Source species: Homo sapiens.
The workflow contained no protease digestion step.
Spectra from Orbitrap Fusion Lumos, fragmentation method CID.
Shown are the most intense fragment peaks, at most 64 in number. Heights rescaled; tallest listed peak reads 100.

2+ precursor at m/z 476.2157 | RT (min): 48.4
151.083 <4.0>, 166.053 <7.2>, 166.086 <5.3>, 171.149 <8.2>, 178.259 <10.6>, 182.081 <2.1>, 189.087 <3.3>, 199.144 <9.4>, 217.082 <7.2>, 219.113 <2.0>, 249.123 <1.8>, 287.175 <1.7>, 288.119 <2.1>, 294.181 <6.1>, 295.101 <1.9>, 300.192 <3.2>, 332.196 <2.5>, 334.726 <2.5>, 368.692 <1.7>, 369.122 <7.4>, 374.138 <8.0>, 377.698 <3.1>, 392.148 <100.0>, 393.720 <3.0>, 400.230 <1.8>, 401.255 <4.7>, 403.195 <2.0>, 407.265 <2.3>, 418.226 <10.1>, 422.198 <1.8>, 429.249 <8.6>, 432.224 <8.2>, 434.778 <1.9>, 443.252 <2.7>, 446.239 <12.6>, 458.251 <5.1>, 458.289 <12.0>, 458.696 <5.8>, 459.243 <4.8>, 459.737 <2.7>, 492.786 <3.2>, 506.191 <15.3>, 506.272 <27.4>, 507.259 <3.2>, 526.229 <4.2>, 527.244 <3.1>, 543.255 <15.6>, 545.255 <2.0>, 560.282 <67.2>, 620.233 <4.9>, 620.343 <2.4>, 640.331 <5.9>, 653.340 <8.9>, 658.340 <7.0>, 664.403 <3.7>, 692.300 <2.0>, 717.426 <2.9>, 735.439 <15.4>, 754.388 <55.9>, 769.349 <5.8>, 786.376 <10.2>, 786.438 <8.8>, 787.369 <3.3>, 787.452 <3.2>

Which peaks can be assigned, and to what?
m/z 166.053: y(1)
m/z 392.148: y(3)
m/z 506.191: y(4)
m/z 620.233: y(5)
m/z 219.113: b(2)
m/z 332.196: b(3)
m/z 446.239: b(4)
m/z 560.282: b(5)
m/z 786.376: b(7)
m/z 374.138: y(3)-H2O
m/z 543.255: b(5)-NH3
m/z 769.349: b(7)-NH3

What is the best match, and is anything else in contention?
1. FALNNPEM(+15.99) (prob. 0.99)
Probably co-isolated: SEAGTVLKF/2 at m/z 476.26, with y(1) 166.086, b(2) 217.082, b(3) 288.119, y(2) 294.181, y(3) 407.265, b(6) 545.255, b(7) 658.340, y(6) 664.403, y(7) 735.439, b(8) 786.438